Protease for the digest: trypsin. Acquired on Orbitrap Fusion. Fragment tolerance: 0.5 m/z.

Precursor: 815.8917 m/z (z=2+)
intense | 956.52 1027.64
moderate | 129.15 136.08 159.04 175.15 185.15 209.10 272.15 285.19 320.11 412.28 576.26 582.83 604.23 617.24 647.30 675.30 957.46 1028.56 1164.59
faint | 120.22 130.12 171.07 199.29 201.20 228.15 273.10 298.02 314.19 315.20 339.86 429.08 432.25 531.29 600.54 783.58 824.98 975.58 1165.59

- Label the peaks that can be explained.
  {"y1": 175.15, "y4": 617.24, "y7": 956.52, "y8": 1027.64, "y9": 1164.59, "y9^2": 582.83, "b3": 320.11, "b5": 604.23, "b6": 675.30, "y2-H2O": 285.19, "a5": 576.26, "a6 or y10-H2O^2": 647.30, "immonium F": 120.22, "immonium W": 159.04, "y7 13C": 957.46, "y8 13C": 1028.56, "y9 13C": 1165.59}

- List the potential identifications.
  GDFFHAPIEWQQR (0.99)

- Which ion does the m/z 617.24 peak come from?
  The peak at m/z 617.24 comes from y4, that is, the last 4 residues (WQQR), charge 1+.

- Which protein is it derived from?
  Mycothiol S-conjugate amidase (mca, A0R2W9), residues 247 to 259.

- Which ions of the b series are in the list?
  b3, b5 and b6.